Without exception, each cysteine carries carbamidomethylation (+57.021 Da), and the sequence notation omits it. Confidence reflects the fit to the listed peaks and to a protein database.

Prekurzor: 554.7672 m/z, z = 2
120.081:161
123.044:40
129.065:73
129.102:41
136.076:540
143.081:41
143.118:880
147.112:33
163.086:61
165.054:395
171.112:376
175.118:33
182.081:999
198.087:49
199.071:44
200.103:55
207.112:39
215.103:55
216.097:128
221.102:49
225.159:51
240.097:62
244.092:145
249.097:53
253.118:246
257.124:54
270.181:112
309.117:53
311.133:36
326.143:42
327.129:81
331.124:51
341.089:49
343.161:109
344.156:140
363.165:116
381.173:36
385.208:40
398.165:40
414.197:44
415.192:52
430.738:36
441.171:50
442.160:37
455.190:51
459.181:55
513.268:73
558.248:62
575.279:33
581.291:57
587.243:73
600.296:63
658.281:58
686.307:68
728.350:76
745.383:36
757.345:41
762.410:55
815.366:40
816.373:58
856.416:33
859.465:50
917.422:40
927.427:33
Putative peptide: GIVDQSQQAY, secure, 99%
Calculated mass: 1107.5197 Da
Intensity explained: 66%
Bond coverage: 8 of 9
Protein: 14-3-3 protein zeta/delta (YWHAZ, P63104)
Protein positions: 140-149
Taxon: Homo sapiens
Identified fragments: y1 182.081 | y2 253.118 | y3 381.173 | b2 171.112 | b3 270.181 | b4 385.208 | b5 513.268 | b6 600.296 | b7 728.350 | b8 856.416 | y3-H2O 363.165 | a2 143.118 | QS-H2O internal 198.087 | QA internal 200.103 | VD internal 215.103 | QS internal 216.097 | DQ internal 244.092 | QQ internal 257.124 | QSQ-H2O internal 326.143 | DQS internal 331.124 | VDQ internal 343.161 | QSQ internal 344.156 | SQQA internal 415.192 | DQSQ internal 459.181 | imm(Y) 136.076

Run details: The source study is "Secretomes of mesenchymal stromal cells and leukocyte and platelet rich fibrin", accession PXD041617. The origin of the sample is Homo sapiens. Recorded for this sample: material: L-PRF conditioned medium; extract: conditioned medium, 3 kDa ultrafiltration. For digestion, trypsin was used. Run on LTQ Orbitrap Elite, fragmented with HCD.